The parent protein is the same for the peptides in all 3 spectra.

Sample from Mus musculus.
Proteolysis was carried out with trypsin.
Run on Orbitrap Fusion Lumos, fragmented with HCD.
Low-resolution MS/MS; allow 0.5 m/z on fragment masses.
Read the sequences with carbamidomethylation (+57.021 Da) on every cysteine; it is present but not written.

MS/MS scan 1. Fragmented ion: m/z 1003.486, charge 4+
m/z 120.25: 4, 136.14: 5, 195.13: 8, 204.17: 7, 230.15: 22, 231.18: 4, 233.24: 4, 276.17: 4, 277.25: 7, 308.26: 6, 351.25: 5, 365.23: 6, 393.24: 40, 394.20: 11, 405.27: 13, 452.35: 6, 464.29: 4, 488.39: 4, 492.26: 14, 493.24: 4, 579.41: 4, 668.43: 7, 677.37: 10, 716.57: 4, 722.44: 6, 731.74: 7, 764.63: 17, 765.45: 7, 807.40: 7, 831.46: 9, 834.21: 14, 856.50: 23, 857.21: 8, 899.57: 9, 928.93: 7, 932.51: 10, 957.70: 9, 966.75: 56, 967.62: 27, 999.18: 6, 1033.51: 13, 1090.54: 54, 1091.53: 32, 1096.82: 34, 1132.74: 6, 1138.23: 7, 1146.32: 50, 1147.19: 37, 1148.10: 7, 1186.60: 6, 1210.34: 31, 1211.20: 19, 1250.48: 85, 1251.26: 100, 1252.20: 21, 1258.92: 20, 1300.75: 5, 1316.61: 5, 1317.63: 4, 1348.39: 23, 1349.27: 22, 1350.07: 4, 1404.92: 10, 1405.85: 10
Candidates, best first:
1. GHITGLTGVMEFREDSSNPYVQFEILGTTYSETFGK: firm, 99%
Matched peaks: 120.25: imm. F | 136.14: imm. Y | 195.13: b2 | 204.17: y2 | 308.26: b3 | 351.25: y3 | 452.35: y4 | 579.41: b6 | 668.43: y6 | 677.37: b19+++ | 764.63: b21+++ | 831.46: y7 | 856.50: b23+++ | 899.57: b24+++ | 932.51: y8 | 957.70: b18-H2O++ | 966.75: b18++ | 999.18: precursor-H2O++++ | 1033.51: y9 | 1090.54: y10 | 1091.53: y10 13C | 1096.82: b20++ | 1146.32: b21++ | 1186.60: y11-NH3 | 1210.34: b22++ | 1316.61: y12 | 1317.63: y12 13C | 1348.39: b24++ | 1404.92: b25++

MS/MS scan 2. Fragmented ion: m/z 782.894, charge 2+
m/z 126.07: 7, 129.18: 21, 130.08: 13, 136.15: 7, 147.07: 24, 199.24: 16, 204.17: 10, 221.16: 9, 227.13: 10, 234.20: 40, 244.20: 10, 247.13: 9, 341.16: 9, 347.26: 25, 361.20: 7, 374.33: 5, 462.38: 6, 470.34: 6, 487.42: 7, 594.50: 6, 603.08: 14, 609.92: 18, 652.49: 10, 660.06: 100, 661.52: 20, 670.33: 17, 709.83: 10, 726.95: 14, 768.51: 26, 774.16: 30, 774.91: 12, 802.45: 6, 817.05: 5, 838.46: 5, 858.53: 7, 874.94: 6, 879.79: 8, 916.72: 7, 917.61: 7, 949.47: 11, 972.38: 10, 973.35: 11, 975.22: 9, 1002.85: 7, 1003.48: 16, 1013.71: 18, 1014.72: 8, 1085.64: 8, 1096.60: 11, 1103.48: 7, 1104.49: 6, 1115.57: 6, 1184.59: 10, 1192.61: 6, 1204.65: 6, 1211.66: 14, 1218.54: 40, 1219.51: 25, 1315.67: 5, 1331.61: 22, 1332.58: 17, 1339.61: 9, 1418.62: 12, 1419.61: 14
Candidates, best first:
1. MDNPIRTFQDLSK: firm, 99%
Matched peaks: 147.07: y1 | 234.20: y2 | 247.13: b2 | 347.26: y3 | 361.20: b3 | 462.38: y4 | 603.08: y10++ | 609.92: b10++ | 660.06: y11++ | 709.83: b12++ | 774.16: precursor-H2O++ | 838.46: y7 | 1103.48: b9 | 1104.49: b9 13C | 1204.65: y10 | 1218.54: b10 | 1219.51: b10 13C | 1331.61: b11 | 1332.58: b11 13C | 1418.62: b12

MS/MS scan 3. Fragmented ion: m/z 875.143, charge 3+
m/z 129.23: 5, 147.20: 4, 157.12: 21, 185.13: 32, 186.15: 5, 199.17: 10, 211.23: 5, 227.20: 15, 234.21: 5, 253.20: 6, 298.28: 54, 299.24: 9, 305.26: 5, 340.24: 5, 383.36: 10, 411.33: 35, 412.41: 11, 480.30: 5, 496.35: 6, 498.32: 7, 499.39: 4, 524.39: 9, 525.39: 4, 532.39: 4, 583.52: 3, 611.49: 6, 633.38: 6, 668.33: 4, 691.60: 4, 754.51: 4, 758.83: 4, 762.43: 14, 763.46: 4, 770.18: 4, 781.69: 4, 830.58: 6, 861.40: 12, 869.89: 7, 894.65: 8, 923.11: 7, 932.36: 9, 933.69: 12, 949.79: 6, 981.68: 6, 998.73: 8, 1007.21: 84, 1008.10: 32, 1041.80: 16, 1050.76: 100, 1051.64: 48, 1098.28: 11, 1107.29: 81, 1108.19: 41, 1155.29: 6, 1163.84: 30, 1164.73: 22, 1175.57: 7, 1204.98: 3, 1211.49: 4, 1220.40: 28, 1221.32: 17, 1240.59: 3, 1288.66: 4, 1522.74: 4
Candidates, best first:
1. AILLLSPQGAHSFINEAVETNLASK: firm, 99%
Matched peaks: 147.20: y1 | 157.12: a2 | 185.13: b2 | 234.21: y2 | 298.28: b3 | 305.26: y3 | 383.36: a4 | 411.33: b4 | 412.41: b4 13C | 524.39: b5 | 525.39: b5 13C | 532.39: y5 | 583.52: a6 | 611.49: b6 | 633.38: y6 | 668.33: b13++ | 762.43: y7 | 763.46: y7 13C | 830.58: y15++ | 861.40: y8 | 894.65: y17++ | 932.36: y9 | 1007.21: y19++ | 1041.80: y20-H2O++ | 1050.76: y20++ | 1098.28: y21-H2O++ | 1107.29: y21++ | 1163.84: y22++ | 1175.57: y11 | 1220.40: y23++ | 1288.66: y12 | 1522.74: y14

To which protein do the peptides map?
Glutamate receptor ionotropic, delta-1 (Grid1, Q61627).

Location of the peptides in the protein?
AILLLSPQGAHSFINEAVETNLASK (227-251), GHITGLTGVMEFREDSSNPYVQFEILGTTYSETFGK (372-407), MDNPIRTFQDLSK (661-673).

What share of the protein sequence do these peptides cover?
covered=74; length=1009 residues; coverage=7%